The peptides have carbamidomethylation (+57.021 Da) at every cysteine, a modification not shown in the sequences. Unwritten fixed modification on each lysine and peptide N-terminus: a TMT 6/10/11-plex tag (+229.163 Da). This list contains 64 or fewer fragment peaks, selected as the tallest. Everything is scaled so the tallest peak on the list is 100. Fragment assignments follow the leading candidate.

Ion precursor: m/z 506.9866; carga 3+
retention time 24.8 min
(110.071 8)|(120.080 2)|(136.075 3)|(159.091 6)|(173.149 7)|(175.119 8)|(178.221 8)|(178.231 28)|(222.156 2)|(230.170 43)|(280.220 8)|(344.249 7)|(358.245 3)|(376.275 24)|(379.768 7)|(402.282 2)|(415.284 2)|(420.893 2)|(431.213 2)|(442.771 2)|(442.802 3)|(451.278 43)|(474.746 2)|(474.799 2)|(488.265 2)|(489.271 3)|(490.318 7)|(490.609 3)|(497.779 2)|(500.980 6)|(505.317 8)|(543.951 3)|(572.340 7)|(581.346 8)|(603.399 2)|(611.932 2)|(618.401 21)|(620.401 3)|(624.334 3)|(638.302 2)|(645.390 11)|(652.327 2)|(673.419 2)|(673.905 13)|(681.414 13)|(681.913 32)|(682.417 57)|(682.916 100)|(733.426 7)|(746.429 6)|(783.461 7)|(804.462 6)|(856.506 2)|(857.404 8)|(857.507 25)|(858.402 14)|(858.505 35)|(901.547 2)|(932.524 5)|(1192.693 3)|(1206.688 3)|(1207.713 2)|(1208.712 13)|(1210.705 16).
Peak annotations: 230.170 is intact tag, 358.245 is b(2) 2+, 376.275 is y(1), 451.278 is b(4) 2+, 500.980 is parent-H2O 3+, 505.317 is y(2), 572.340 is b(6) 2+, 618.401 is y(3), 733.426 is y(4), 804.462 is y(5), 901.547 is b(4), 932.524 is y(6)
Rank 1: KQADLEK - 0.99
Modified residues: only the fixed ones
Precursor error: -0.4 ppm
Matched intensity: 25%
Cleavages seen: 6 of 6
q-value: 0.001
Organism: Rattus norvegicus
Order not fixed by the main ion series: none

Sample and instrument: Source species: Rattus norvegicus. Proteolytic enzyme: trypsin. Tandem mass spectra were obtained on Q Exactive by means of HCD fragmentation.